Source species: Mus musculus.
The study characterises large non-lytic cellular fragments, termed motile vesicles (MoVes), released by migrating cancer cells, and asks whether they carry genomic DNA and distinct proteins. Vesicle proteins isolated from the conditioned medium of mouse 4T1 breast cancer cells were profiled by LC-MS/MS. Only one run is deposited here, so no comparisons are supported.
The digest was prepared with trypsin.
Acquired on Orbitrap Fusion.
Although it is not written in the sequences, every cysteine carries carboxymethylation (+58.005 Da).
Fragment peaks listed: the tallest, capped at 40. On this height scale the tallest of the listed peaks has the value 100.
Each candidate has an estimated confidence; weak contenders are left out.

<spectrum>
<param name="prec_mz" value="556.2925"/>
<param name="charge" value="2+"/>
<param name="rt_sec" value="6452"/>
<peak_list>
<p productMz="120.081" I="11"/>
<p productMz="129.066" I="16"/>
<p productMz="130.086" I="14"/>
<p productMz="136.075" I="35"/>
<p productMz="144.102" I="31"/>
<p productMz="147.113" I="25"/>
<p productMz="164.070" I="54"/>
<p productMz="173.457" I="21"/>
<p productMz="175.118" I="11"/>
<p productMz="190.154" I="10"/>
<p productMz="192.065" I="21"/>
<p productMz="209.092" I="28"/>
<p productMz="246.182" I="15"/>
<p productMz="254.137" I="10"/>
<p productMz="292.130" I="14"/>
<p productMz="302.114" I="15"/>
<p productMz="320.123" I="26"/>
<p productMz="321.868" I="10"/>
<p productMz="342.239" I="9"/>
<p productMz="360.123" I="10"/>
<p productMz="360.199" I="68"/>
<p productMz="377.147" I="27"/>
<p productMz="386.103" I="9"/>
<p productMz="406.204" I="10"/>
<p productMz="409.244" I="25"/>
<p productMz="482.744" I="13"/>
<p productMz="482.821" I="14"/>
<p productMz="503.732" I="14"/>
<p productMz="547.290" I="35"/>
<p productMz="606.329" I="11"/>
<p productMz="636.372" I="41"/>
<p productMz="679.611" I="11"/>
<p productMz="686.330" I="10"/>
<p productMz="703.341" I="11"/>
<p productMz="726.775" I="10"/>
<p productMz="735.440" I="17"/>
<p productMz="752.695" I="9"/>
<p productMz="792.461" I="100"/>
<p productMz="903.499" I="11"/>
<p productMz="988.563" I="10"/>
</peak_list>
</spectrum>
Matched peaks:
- y7, 792.46
- a1, 164.07
- y5, 636.37
- imm(Y), 136.08
- prec-H2O^2, 547.29
- b3, 377.15
- b2, 320.12
- y3, 409.24
- y1, 147.11
- b1, 192.07
- y6, 735.44
- y2, 246.18
- b2-H2O, 302.11
- a2, 292.13
- y1-NH3, 130.09
- y8-NH3, 903.50
- b6, 703.34
- b3-NH3, 360.12
Proposed peptides:
* (fo)-YQGVNLYVK	very likely
Backbone bonds with an ion: 7 of 8 | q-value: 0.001 | Precursor neutral mass: 1110.570 Da